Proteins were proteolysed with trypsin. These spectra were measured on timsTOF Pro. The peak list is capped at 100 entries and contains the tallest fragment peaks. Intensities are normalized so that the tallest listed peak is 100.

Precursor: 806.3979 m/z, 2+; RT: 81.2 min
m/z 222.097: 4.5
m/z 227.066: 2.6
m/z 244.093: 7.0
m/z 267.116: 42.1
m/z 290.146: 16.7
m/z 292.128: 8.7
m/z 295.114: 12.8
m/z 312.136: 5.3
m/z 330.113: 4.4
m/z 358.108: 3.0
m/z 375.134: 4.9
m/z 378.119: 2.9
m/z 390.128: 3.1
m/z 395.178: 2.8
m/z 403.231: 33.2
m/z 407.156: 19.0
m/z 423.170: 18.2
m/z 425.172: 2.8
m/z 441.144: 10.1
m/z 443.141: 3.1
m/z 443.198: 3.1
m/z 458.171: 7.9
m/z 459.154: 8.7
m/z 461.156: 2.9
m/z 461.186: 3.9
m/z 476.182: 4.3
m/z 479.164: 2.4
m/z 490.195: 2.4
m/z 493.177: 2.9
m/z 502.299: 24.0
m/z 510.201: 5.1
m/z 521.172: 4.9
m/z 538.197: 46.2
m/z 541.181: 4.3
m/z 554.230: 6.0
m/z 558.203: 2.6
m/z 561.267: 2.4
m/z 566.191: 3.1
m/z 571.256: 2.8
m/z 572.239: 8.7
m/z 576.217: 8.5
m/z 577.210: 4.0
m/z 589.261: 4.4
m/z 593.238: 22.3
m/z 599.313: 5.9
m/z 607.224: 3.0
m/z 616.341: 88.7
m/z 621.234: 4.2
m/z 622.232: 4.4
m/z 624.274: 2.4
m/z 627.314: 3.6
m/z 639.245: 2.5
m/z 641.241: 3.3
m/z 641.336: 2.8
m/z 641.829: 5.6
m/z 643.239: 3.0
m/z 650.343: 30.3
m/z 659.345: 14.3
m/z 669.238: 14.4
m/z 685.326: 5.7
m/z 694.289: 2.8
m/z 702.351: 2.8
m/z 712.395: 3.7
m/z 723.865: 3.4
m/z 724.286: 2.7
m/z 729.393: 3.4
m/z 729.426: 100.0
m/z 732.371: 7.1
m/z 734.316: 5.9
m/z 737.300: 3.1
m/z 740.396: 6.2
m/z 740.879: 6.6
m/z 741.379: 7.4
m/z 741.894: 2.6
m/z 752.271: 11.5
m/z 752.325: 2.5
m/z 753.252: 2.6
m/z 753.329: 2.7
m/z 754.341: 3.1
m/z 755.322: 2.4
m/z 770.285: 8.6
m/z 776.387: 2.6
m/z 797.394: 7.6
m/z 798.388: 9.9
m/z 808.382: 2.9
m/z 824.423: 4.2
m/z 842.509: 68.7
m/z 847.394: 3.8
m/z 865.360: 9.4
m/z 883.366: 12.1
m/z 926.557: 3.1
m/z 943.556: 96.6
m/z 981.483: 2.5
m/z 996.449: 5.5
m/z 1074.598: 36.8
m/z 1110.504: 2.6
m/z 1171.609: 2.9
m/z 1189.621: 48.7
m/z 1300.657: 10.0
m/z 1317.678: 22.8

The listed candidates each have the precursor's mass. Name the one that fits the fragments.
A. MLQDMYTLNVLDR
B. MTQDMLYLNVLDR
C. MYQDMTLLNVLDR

C - MYQDMTLLNVLDR. How many b and y ions match? 9 for A, 11 for B and 20 for C.

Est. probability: 0.99
Annotation: 244.093 int(QD), 267.116 a2, 290.146 y2, 292.128 int(YQ), 295.114 b2, 375.134 int(QDM), 395.178 a3, 403.231 y3, 407.156 int(YQD), 423.170 b3, 476.182 int(QDMT), 502.299 y4, 510.201 a4, 521.172 b4-NH3, 538.197 b4, 599.313 y5-NH3, 616.341 y5, 641.241 a5, 650.343 y11-H2O++, 659.345 y11++, 669.238 b5, 712.395 y6-NH3, 729.426 y6, 732.371 y12-NH3++, 740.879 y12++, 741.379 y12++ isotope, 752.271 b6-H2O, 753.252 b6-NH3, 770.285 b6, 797.394 parent-H2O++, 842.509 y7, 865.360 b7-H2O, 883.366 b7, 943.556 y8, 996.449 b8, 1074.598 y9, 1110.504 b9, 1171.609 y10-H2O, 1189.621 y10, 1300.657 y11-NH3, 1317.678 y11